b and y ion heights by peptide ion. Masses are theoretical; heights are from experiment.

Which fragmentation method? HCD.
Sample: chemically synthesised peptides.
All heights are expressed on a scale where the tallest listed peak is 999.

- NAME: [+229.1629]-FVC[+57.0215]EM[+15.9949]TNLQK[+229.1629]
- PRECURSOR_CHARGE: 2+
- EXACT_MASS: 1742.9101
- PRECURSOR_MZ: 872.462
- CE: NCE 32
376.276=799 = y1+
377.239=999 = b1+
476.307=669 = b2+
504.334=460 = y2+
617.418=270 = y3+
636.338=300 = b3+
731.461=559 = y4+
765.380=470 = b4+
832.509=420 = y5+
912.416=60 = b5+
979.544=50 = y6+
1013.463=50 = b6+
1108.587=60 = y7+
1127.506=100 = b7+
1240.590=70 = b8+
1268.618=180 = y8+
1367.686=120 = y9+
1368.649=120 = b9+

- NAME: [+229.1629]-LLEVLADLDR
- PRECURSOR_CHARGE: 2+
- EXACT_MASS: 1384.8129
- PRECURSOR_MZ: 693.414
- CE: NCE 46
175.119=999 = y1+
290.146=80 = y2+
343.254=430 = b1+
403.230=549 = y3+
456.338=240 = b2+
518.257=50 = y4+
585.381=729 = b3+
589.294=50 = y5+
684.449=360 = b4+
702.378=40 = y6+
797.533=90 = b5+
801.446=80 = y7+
868.570=30 = b6+
930.489=40 = y8+
983.597=70 = b7+
1043.573=50 = y9+
1211.708=20 = b9+

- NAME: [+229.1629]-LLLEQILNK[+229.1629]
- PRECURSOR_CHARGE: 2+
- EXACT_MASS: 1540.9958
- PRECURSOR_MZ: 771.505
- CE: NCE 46
343.254=999 = b1+
376.276=290 = y1+
456.338=729 = b2+
490.319=250 = y2+
569.422=320 = b3+
603.403=210 = y3+
698.465=410 = b4+
716.487=110 = y4+
826.524=360 = b5+
844.545=40 = y5+
939.608=80 = b6+
973.588=40 = y6+
1052.692=20 = b7+
1086.672=20 = y7+
1199.756=10 = y8+

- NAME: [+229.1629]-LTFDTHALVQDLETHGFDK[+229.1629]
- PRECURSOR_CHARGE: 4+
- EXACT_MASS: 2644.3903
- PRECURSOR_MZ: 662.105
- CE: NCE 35
343.254=146 = b1+
376.276=621 = y1+
416.729=280 = y5++
444.302=61 = b2+
467.253=158 = y6++
472.756=621 = b6++
491.303=207 = y2+
508.274=767 = b7++
531.775=24 = y7++
564.816=329 = b8++
588.317=146 = y8++
591.370=37 = b3+
613.658=61 = y14+++
614.350=171 = b9++
638.371=268 = y3+
645.830=73 = y9++
647.341=122 = y15+++
678.380=85 = b10++
695.393=999 = y4+
706.397=914 = b4+
709.859=171 = y10++
735.893=305 = b11++
759.393=317 = y11++
792.435=37 = b12++
807.445=707 = b5+
815.936=244 = y12++
832.451=280 = y5+
851.454=219 = y13++
856.956=73 = b13++
907.480=37 = b14++
933.499=195 = y6+
1015.541=61 = b7+
1062.542=97 = y7+
1128.625=37 = b8+
1175.626=37 = y8+
1227.693=37 = b9+
1290.653=37 = y9+